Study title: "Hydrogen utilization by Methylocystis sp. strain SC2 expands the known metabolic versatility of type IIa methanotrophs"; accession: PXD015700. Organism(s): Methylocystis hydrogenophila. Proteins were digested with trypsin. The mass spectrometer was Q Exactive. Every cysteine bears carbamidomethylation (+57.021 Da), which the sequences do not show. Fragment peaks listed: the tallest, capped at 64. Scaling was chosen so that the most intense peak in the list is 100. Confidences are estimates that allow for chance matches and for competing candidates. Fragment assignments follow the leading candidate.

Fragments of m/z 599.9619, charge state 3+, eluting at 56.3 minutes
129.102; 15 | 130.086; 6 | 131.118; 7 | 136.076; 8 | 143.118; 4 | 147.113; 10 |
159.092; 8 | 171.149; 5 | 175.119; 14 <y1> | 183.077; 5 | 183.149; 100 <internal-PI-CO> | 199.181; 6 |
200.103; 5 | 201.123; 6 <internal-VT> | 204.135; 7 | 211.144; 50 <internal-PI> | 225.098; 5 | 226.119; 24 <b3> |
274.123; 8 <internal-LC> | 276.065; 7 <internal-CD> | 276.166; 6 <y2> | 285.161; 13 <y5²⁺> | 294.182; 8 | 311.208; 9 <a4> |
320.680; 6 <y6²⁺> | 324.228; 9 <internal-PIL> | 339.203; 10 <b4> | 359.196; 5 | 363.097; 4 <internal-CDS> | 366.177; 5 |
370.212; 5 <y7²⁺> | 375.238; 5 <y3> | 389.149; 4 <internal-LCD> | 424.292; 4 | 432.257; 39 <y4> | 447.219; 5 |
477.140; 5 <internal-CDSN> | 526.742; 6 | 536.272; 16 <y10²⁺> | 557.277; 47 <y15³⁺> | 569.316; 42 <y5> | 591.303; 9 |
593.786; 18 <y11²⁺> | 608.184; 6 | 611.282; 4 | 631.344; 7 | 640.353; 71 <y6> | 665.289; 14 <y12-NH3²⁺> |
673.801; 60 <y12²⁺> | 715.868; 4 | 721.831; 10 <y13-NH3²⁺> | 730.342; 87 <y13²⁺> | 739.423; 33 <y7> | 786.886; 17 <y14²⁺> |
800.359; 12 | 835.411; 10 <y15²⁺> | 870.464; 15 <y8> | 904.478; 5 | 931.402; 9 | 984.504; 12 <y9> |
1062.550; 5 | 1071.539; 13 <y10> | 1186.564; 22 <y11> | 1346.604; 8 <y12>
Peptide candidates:
  GAPILCDSNMVAHGVTR, firm
Modifications: only the fixed ones; Elemental formula: C74H124N24O24S2; Theoretical neutral mass: 1796.8662 Da; Precursor error: -1.3 ppm; Share of listed intensity explained: 81%; Precursor neutral mass: 1796.864 Da; Stretches of unproven order: G1-A2